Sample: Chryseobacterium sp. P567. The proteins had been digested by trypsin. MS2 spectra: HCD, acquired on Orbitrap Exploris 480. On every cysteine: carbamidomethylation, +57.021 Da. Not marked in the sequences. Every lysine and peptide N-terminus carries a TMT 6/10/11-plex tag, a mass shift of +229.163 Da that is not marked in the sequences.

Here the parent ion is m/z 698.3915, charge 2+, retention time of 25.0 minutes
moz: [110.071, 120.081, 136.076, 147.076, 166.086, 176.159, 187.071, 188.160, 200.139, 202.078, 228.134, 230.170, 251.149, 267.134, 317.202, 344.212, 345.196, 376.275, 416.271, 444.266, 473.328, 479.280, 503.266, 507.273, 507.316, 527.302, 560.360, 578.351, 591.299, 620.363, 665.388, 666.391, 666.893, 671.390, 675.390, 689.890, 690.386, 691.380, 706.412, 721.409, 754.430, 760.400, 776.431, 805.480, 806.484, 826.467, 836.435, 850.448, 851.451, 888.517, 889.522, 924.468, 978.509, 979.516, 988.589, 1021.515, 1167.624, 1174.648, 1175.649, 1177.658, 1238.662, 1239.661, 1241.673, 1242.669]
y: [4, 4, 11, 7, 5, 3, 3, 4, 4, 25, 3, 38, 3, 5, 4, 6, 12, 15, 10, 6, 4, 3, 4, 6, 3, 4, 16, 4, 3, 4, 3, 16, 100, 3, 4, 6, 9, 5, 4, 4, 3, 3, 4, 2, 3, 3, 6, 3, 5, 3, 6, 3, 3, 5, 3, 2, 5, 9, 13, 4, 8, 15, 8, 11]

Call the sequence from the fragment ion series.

Since the precursor at m/z 698.3915 has charge 2+, its neutral mass is 1394.768 Da.

Series: y; read from: C-terminus; start: water plus a proton (19.018):
y1 376.275: +357.257 = K(+229.16)
y2 473.328: +97.053 = P
y3 560.360: +87.032 = S
y4 675.390: +115.030 = D
y5 776.431: +101.041 = T
y6 889.522: +113.091 = L/I
End of the y ladder to MH+: 506.25 = a gap (could be N + Y, after taking off the terminal +229.16, in either order)

Here is the b series, read from the N-terminus and starting from a proton (1.007):
b1 344.212: +343.205 = N with the terminal +229.16
b2 507.273: +163.061 = Y
b3 620.363: +113.090 = L/I
b4 721.409: +101.046 = T
b5 836.435: +115.026 = D
End of the b ladder to MH+ - H2O: 541.33 = a stretch that the mass alone does not identify

The match is NYLTDSPK (calculated mass 1394.781 Da). The masses do not tell L from I, so that choice is not read from the ladders.

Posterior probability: 0.90
Fragment matches:
376.275,y(1)
473.328,y(2)
560.360,y(3)
675.390,y(4)
776.431,y(5)
889.522,y(6)
344.212,b(1)
507.273,b(2)
620.363,b(3)
721.409,b(4)
836.435,b(5)
479.280,a(2)
689.890,precursor-NH3++
136.076,immonium Y
230.170,whole tag
690.386,precursor-NH3++ isotope